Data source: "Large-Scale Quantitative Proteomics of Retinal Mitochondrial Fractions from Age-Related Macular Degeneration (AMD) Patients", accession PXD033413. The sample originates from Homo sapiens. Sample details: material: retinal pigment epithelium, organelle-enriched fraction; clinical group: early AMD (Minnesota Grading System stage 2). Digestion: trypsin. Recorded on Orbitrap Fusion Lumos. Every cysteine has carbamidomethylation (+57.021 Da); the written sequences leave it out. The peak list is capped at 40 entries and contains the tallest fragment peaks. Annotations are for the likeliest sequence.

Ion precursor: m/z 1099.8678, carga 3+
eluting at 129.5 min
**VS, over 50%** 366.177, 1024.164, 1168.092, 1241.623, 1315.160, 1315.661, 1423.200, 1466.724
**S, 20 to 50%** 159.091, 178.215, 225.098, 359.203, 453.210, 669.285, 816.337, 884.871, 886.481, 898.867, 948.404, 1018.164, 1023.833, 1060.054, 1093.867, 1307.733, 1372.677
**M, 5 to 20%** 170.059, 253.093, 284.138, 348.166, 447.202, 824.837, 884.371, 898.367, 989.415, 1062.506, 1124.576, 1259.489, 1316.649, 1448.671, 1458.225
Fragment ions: {"HS internal": 225.098, "DH internal": 253.093, "b3-H2O": 348.166, "y3": 359.203, "b3": 366.177, "b4": 453.210, "b6": 669.285, "y15++": 886.481, "y26+++": 1023.833, "y26+++ 13C": 1024.164, "y18++": 1060.054, "precursor-H2O+++": 1093.867, "y19++": 1124.576, "y20++": 1168.092, "y21++": 1241.623, "y11": 1307.733, "y22++": 1315.160, "y22++ 13C": 1315.661, "y23++": 1372.677, "y24++": 1423.200, "y25++": 1466.724}
Matches:
  LDHSTDFFSEAFEHNGRPYSLLVYIPSR, probability 0.90
Chemical formula: C151H217N39O45; Error: -2.3 ppm; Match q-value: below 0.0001; Protein: 1,4-alpha-glucan-branching enzyme (GBE1, Q04446); Protein positions: 663-690; Neutral mass: 3296.582 Da